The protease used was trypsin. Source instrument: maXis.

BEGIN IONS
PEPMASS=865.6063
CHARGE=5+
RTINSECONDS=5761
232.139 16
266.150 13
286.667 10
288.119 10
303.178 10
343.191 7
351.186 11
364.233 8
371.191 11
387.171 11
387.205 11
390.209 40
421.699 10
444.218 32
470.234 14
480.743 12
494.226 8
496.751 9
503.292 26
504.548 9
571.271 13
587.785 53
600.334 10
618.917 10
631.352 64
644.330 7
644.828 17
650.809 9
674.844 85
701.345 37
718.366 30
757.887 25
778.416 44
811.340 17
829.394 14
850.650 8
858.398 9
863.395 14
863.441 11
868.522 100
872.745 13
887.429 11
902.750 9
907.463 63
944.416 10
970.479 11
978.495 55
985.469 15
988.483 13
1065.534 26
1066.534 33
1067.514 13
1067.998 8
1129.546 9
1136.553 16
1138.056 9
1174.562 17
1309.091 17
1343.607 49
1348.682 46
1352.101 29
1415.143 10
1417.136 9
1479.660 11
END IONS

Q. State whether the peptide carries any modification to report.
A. No, none.

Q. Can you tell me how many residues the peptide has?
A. Number of residues: 40.

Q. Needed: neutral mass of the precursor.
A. Take the m/z, subtract 1.00728, multiply what remains by 5, and you get 4322.995 Da.

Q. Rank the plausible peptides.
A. HLLHAEEGTWLNIDGFHMGIGGDDSWSPSVSAEFQLSAGR, probability 99%

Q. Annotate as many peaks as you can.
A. y2 at 232.139, b5^2 at 286.667, int(EGT) at 288.119, y3 at 303.178, b6^2 at 351.186, b3 at 364.233, int(SPSV) at 371.191, y4 at 390.209, b8^2 at 444.218, y9-18^2 at 480.743, y5 at 503.292, int(PSVSAE) at 571.271, b10^2 at 587.785, y6 at 631.352, b11^2 at 644.330, y13^2 at 674.844, b12^2 at 701.345, y14^2 at 718.366, b13^2 at 757.887, y7 at 778.416, b24^3 at 872.745, b8 at 887.429, y8 at 907.463, b9-18 at 970.479, y9 at 978.495, b9 at 988.483, y10 at 1065.534, y10 M+1 at 1066.534, b20^2 at 1136.553, b10 at 1174.562, b25-17^2 at 1343.607, y13 at 1348.682, b25^2 at 1352.101, b27-18^2 at 1479.660

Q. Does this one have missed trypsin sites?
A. There are none.

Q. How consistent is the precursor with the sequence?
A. The calculated value is m/z 865.6089, and the resulting error is -3.0 ppm.

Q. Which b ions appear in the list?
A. b3, b5, b6, b8, b9, b10, b11, b12, b13, b20, b24 and b25.

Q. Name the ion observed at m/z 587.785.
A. The peak at m/z 587.785 is b10^2: the first 10 residues (HLLHAEEGTW), charge 2+.